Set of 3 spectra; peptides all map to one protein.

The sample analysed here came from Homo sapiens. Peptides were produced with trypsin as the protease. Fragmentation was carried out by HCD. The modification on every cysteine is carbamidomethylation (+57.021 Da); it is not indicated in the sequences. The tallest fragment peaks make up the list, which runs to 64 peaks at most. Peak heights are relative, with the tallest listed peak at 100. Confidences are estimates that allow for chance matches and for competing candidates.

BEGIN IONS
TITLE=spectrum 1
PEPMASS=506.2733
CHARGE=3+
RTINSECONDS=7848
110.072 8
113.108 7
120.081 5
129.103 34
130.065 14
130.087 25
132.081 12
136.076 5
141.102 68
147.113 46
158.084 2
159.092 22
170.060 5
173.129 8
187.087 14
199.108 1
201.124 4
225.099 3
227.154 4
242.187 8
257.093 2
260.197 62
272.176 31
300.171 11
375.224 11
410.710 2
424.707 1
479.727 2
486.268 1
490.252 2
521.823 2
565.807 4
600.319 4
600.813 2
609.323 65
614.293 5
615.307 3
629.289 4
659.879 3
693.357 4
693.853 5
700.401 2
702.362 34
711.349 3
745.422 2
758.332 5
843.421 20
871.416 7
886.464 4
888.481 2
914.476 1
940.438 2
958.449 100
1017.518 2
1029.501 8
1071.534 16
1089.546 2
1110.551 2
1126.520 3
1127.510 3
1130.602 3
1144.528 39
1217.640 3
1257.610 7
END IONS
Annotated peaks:
mz,ion
609.323,y10++
260.197,y2+
147.113,y1+
129.103,y1-H2O+
702.362,y11++
272.176,a2+
130.087,y1-NH3+
159.092,Imm-W
300.171,b2+
375.224,y3+
242.187,y2-H2O+
173.129,internal-SL-CO
1257.610,b10+
693.853,y11-NH3++
565.807,y9++
201.124,internal-SL
693.357,y11-H2O++
600.319,y10-H2O++
1217.640,y10+
1130.602,y9+
1017.518,y8+
600.813,y10-NH3++
490.252,y4+
888.481,y7+
486.268,internal-SLER
914.476,b7+
Proposed sequence: LWSLERELDDLK
How sure: 0.99
Not ruled out: none

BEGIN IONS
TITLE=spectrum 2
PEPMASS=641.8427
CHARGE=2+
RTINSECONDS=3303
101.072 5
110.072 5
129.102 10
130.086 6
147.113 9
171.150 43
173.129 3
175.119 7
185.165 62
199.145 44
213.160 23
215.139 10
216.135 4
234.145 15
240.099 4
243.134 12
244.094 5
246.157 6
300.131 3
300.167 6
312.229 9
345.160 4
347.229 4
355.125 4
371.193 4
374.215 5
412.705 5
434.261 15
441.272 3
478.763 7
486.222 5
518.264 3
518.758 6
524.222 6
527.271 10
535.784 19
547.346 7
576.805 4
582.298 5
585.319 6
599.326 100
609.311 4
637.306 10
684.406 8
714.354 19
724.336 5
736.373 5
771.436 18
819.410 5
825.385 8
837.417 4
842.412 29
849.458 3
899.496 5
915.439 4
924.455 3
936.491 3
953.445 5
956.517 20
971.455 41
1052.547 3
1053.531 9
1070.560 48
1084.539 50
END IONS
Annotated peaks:
mz,ion
599.326,y5+
185.165,internal-VL-CO
1084.539,y9+
199.145,b2+
171.150,a2+
971.455,y8+
842.412,y7+
213.160,internal-VL
714.354,y6+
243.134,internal-LQ[+0.9840]
215.139,internal-LQ[+0.9840]-CO
312.229,b3+
825.385,y7-NH3+
175.119,y1+
300.167,y5++
246.157,y2+
101.072,Imm-Q
412.705,y7-H2O++
953.445,y8-H2O+
486.222,internal-LQ[+0.9840]QD
374.215,y3+
244.094,internal-QD
582.298,y5-NH3+
371.193,internal-LQ[+0.9840]Q
441.272,b4+
Proposed sequence: VVLQ[+0.9840]QDPQQAR
How sure: 0.99
Not ruled out: none

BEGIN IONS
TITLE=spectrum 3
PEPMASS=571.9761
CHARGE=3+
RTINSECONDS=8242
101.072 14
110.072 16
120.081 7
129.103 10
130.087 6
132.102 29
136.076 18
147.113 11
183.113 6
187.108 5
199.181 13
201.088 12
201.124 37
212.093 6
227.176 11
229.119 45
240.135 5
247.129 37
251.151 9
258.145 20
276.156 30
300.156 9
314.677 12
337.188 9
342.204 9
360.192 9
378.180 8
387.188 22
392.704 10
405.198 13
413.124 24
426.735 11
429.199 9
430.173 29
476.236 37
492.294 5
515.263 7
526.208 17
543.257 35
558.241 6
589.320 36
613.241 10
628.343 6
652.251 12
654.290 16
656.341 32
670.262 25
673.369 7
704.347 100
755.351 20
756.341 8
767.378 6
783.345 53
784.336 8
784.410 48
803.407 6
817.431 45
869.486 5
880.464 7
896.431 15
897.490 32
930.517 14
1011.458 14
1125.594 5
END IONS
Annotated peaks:
mz,ion
704.347,y6+
817.431,y7+
229.119,internal-LD
476.236,y4+
201.124,internal-LD-CO
589.320,y5+
543.257,b4+
897.490,b7+
656.341,b5+
276.156,y2+
430.173,b3+
387.188,y3-H2O+
258.145,y2-H2O+
136.076,Imm-Y
110.072,Imm-H
101.072,Imm-Q
930.517,y8+
405.198,y3+
199.181,internal-LL-CO
201.088,internal-AQ[+0.9840]
147.113,y1+
227.176,internal-LL
129.103,y1-H2O+
392.704,b6++
300.156,internal-DLA
251.151,internal-HL
342.204,internal-LLD
429.199,internal-DLAQ[+0.9840]
515.263,a4+
880.464,b7-NH3+
767.378,b6-NH3+
628.343,a5+
130.087,y1-NH3+
869.486,a7+
492.294,internal-HLLQ
1125.594,b9+
Proposed sequence: YEHLLQLLDLAQ[+0.9840]EK
How sure: 0.99
Not ruled out: none

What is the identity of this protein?
Periplakin (PPL, O60437).